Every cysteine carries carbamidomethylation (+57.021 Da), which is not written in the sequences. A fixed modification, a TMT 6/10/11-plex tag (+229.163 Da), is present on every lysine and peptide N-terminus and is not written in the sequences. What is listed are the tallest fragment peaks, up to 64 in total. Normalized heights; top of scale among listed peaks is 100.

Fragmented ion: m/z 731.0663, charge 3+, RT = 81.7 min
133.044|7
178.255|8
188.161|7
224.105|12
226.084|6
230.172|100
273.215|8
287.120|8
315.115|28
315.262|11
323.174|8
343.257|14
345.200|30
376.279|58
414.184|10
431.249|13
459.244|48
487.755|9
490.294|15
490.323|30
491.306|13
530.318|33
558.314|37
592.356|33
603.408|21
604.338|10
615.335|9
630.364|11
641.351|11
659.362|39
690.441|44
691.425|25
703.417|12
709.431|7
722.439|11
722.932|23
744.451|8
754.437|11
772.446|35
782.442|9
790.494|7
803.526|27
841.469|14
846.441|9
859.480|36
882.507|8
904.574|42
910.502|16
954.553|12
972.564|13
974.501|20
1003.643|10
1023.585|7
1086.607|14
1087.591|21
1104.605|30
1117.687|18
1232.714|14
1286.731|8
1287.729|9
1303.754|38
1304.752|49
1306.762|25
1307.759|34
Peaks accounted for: {"y1+ +K": 376.279, "y2+ +D": 491.306, "y3+ +T": 592.356, "y4+ +V": 691.425, "y5+ +V": 790.494, "y8+ +PGC": 1104.605, "b1+ +I": 343.257, "b2+ +M[+15.9949]": 490.294, "b3+ +N": 604.338, "b5+ +QN": 846.441, "b6+ +Q": 974.501, "b7+ +L": 1087.591, "b5-CH4SO+": 782.442, "b6-CH4SO+": 910.502, "b7-CH4SO+": 1023.585, "a1+": 315.262, "PGC internal": 315.115, "PGCV internal": 414.184, "immonium C(cam)": 133.044, "tag ion": 230.172}
Best candidate: IM[+15.9949]NQNQLPGCVVTDK
ID confidence: secure
Modifications: oxidation on M2
Calculated monoisotopic mass: 2190.1543 Da
Intensity explained: 34%
Bond coverage: 11 of 14
Protein: Methylenetetrahydrofolate reductase (Dhaf_0077, B8FY41)
Location: 237-251
Organism: Desulfitobacterium hafniense
Measured neutral mass: 2190.177 Da
Apparently also in the isolation window: DNVTLSLNK, charge 2, m/z 731.44; its peaks: b2+ 459.244, y2+ 490.323, b3+ 558.314, y3+ 603.408, b4+ 659.362, y4+ 690.441, b5+ 772.446, y5+ 803.526, b6+ 859.480, y6+ 904.574, b7+ 972.564, y7+ 1003.643, b8+ 1086.607, y8+ 1117.687

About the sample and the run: The analysed material came from Desulfitobacterium hafniense DCB-2. The peptides result from digestion with trypsin. Measured on Orbitrap Fusion Lumos (HCD).